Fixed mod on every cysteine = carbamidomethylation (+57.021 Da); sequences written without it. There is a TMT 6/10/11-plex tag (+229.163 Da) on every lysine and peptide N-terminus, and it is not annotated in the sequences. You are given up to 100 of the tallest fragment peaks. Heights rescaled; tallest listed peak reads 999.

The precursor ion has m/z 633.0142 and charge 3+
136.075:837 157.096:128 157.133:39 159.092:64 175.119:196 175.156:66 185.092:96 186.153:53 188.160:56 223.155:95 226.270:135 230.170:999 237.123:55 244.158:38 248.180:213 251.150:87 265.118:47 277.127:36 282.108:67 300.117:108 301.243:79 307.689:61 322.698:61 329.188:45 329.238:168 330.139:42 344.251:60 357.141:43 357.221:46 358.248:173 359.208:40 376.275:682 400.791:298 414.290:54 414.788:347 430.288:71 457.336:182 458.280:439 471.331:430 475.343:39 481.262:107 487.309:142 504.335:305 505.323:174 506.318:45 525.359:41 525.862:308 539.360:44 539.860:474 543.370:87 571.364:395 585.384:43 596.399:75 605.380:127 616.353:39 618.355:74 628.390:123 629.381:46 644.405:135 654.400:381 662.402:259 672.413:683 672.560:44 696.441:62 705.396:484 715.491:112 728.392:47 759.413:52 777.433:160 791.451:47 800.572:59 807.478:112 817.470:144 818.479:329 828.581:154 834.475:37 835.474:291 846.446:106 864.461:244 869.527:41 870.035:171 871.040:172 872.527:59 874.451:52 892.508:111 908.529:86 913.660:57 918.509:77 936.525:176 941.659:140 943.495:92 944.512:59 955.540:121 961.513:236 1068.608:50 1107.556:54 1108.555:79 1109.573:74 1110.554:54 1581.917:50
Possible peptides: {"VEITYTPSDGTQK": "99%"}
Mods: only the fixed ones; Chemical formula: C78[13C]8H139N17[15N]2O28; Calculated monoisotopic mass: 1896.0246 Da; Matched intensity: 53%; Cleavages seen: 12 of 12; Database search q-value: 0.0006; Protein: Isocitrate dehydrogenase [NADP] cytoplasmic (IDH1, O75874); Taxon: Homo sapiens; Neutral mass: 1896.021 Da; Order not shown by the fragments: none
Assignments:
230.17: intact tag
136.08: imm Y
672.41: b4
376.28: y1
458.28: b2
571.36: b3
654.40: b4-18
504.34: y2
835.47: b5
662.40: y4
864.46: y6
961.51: y7
936.53: b6
329.24: b1
777.43: y5
817.47: b5-18
487.31: y2-17
157.10: internal PS-28
605.38: y3
807.48: a5
300.12: internal PSD
481.26: y7^2
846.45: y6-18
185.09: internal PS
943.50: y7-18
543.37: a3
908.53: a6
301.24: a1
918.51: b6-18
430.29: a2
282.11: internal PSD-18
322.70: y4-18^2
237.12: internal TY-28
759.41: y5-18
265.12: internal TY
357.14: internal PSDG
244.16: y2-17^2

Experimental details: Sample organism: Homo sapiens. Proteolytic enzyme: trypsin. Peptides were fragmented with HCD and the spectra were recorded on Orbitrap Fusion.